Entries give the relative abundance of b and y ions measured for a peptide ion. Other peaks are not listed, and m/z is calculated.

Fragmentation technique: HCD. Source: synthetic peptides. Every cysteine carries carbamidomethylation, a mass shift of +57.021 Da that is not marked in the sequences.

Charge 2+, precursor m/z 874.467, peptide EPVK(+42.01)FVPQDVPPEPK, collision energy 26
147.113	10	y1
227.103	20	b2
244.166	110	y2
470.261	40	y4
496.277	60	b4
503.764	30	y9^2
567.314	659	y5
643.345	70	b5
666.382	150	y6
711.885	10	y12^2
742.413	150	b6
781.409	30	y7
809.946	30	y14^2
909.468	20	y8
1006.520	999	y9
1082.552	20	b9
1105.589	240	y10
1181.620	50	b10
1252.657	260	y11
1422.763	60	y12
1521.831	20	y13

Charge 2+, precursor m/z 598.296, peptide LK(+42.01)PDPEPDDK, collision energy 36
147.113	40	y1
262.140	230	y2
284.197	270	b2
350.661	20	y6^2
377.167	40	y3
456.701	20	y8^2
474.219	999	y4
541.754	20	y9^2
603.262	40	y5
700.315	819	y6
815.342	60	y7
912.395	340	y8

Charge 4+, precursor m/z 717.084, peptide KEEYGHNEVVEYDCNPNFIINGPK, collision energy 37
147.113	140	y1
244.166	340	y2
258.145	100	b2
301.187	579	y3
372.669	130	b6^2
387.187	80	b3
415.230	539	y4
429.691	220	b7^2
494.212	889	b8^2
500.285	260	y9^2
528.314	759	y5
543.746	999	b9^2
593.280	460	b10^2
607.272	70	b5
641.398	519	y6
657.802	599	b11^2
739.333	100	b12^2
744.331	200	b6
788.466	669	y7
796.847	180	b13^2
902.509	450	y8
987.417	180	b8
999.562	579	y9
1086.485	370	b9
1185.553	270	b10
1314.596	200	b11

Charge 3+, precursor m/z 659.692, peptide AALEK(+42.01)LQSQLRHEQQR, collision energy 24
143.081	103	b2
175.119	26	y1
256.166	115	b3
385.208	64	b4
427.223	26	y6^2
431.236	26	y3
483.765	64	y7^2
547.794	26	y8^2
555.314	115	b5
591.310	269	y9^2
655.340	551	y10^2
668.398	38	b6
709.399	38	b12^2
711.882	769	y11^2
796.934	858	y12^2
861.456	999	y13^2
917.998	551	y14^2

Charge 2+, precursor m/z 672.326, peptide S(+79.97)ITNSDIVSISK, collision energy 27
147.113	160	y1
234.145	909	y2
281.090	270	b2
347.229	140	y3
382.137	190	b3
434.261	699	y4
532.285	100	y10^2
533.329	290	y5
583.212	100	b5
646.413	190	y6
761.440	250	y7
848.472	759	y8
962.515	669	y9
1063.563	999	y10

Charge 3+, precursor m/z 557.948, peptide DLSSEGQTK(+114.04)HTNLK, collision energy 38
147.113	609	y1
229.118	999	b2
260.197	470	y2
306.677	20	y5^2
316.150	130	b3
374.240	470	y3
427.746	40	y6^2
475.287	709	y4
478.270	160	y7^2
542.299	140	y8^2
570.810	669	y9^2
612.346	839	y5
635.331	230	y10^2
649.802	20	b11^2
678.847	320	y11^2
722.363	529	y12^2
854.484	300	y6
955.532	390	y7
1083.591	60	y8
1140.612	230	y9
1269.655	50	y10
1298.597	20	b11

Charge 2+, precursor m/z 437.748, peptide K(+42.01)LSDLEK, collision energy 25
147.113	120	y1
276.155	50	y2
284.197	210	b2
371.229	30	b3
389.239	100	y3
486.256	80	b4
504.266	50	y4
591.298	999	y5
599.340	30	b5
704.383	300	y6
728.383	40	b6

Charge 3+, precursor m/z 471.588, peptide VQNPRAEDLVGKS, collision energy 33
106.050	70	y1
195.621	10	y4^2
228.134	969	b2
234.145	490	y2
291.166	949	y3
342.177	110	b3
390.235	270	y4
455.723	50	b8^2
487.767	20	y9^2
503.319	150	y5
512.265	20	b9^2
536.293	579	y10^2
593.315	999	y11^2
618.346	50	y6
657.344	480	y12^2
818.425	20	y8
910.438	110	b8
1023.522	330	b9
1071.579	20	y10

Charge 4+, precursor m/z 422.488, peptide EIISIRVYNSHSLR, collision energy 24
256.651	10	y4^2
375.235	30	y3
377.872	30	y9^3
415.567	60	y10^3
444.577	999	y11^3
482.272	440	y12^3
512.294	10	y4
666.363	30	y11^2